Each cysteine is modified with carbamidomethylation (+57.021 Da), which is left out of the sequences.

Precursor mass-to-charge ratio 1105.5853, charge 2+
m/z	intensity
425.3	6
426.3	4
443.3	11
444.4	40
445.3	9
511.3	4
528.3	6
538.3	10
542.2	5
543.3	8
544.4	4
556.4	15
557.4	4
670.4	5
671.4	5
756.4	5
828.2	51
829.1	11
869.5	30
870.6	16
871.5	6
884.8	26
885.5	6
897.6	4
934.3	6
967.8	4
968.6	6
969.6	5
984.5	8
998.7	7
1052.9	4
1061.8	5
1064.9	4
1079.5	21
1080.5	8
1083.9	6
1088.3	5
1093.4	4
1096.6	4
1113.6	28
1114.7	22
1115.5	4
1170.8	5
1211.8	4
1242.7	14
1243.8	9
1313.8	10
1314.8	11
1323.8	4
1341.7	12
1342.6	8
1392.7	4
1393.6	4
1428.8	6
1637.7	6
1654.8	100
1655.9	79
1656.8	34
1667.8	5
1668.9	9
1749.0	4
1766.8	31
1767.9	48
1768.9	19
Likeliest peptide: ITEVLPEDAEPFPTGAVPSLK
Estimated probability: 99%
Lower-ranked matches: none in contention
Chemical formula: C101H160N22O33
Theoretical neutral mass: 2209.1518 Da
Intensity explained: 78%
Cleavages seen: 10 of 20
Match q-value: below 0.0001
Observed mass: 2209.156 Da
Order not shown by the fragments: I1-V4, P6-E7, P11-F12, P13-T14, G15-A16, P18-K21
Peak assignments: 425.3 b4-H2O | 443.3 b4 | 444.4 y4 | 445.3 y4 isotope | 528.3 a5 | 538.3 b5-H2O | 543.3 y5 | 556.4 b5 | 671.4 y7 | 828.2 y16^2+ | 869.5 y9 | 870.6 y9 isotope | 884.8 y17^2+ | 897.6 b8 | 968.6 b9 | 1079.5 b10-H2O | 1080.5 b10-H2O isotope | 1113.6 y11 | 1114.7 y11 isotope | 1242.7 y12 | 1243.8 y12 isotope | 1313.8 y13 | 1323.8 b12-H2O | 1341.7 b12 | 1342.6 b12 isotope | 1428.8 y14 | 1637.7 y16-NH3 | 1654.8 y16 | 1655.9 y16 isotope | 1667.8 b16 | 1749.0 b17-H2O | 1766.8 b17 | 1767.9 y17 | 1768.9 y17 isotope

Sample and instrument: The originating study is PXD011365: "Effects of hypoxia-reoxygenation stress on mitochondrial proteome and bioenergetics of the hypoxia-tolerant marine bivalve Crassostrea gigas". Sample: Magallana gigas. Recorded for this sample: material: gill mitochondria; extract: phosphoprotein-enriched mitochondrial proteins. Enzyme used for proteolysis: trypsin. Fragment m/z values are accurate only to about 0.5.